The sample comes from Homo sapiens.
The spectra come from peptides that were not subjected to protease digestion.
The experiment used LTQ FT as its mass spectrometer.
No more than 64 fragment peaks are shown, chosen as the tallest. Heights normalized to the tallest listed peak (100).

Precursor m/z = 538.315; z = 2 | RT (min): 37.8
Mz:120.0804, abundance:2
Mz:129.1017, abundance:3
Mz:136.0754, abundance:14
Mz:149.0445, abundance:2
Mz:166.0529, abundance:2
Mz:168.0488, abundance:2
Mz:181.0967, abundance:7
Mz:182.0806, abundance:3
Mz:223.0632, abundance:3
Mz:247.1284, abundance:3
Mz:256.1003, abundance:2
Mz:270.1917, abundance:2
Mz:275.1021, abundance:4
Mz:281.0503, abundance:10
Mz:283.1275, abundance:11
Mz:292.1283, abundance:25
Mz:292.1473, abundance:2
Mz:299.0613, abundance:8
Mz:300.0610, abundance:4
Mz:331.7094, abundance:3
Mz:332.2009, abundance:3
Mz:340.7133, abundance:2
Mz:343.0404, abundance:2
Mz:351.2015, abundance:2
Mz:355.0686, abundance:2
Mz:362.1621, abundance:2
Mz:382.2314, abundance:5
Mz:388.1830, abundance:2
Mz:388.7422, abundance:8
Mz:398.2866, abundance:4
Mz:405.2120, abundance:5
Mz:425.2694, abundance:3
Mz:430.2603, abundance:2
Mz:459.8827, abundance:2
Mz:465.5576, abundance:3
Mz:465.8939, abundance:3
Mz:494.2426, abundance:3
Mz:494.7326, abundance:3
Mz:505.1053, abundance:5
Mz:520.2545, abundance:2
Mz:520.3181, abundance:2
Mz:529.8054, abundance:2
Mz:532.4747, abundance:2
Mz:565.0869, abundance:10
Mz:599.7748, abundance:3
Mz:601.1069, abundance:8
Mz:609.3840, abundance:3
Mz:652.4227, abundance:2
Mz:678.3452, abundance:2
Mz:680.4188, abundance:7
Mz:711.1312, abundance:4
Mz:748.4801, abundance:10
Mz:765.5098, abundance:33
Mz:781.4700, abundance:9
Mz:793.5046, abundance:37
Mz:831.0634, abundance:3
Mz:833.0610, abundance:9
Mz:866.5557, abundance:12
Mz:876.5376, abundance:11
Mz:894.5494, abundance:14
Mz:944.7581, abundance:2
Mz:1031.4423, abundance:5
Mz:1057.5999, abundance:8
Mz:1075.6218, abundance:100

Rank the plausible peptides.
RIKPNAITY
Match probability: 99%
Other contenders: n/a

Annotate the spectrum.
136.0754: Imm-Y, 182.0806: y1, 270.1917: b2, 283.1275: y2, 331.7094: b6-H2O++, 332.2009: b6-NH3++, 340.7133: b6++, 388.7422: b7-NH3++, 398.2866: b3, 529.8054: parent-NH3++, 609.3840: b5, 652.4227: a6, 678.3452: y6, 680.4188: b6, 765.5098: a7, 793.5046: b7, 866.5557: a8, 876.5376: b8-H2O, 894.5494: b8, 1075.6218: parent

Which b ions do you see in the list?
b2, b3, b5, b6, b7 and b8.

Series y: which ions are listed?
y1, y2 and y6.

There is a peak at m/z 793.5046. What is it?
What appears at m/z 793.5046 is b7, namely the first 7 residues (RIKPNAI), charge 1+.

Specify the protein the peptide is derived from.
DENN domain-containing protein 4C (DENND4C, Q5VZ89), residues 850 to 858.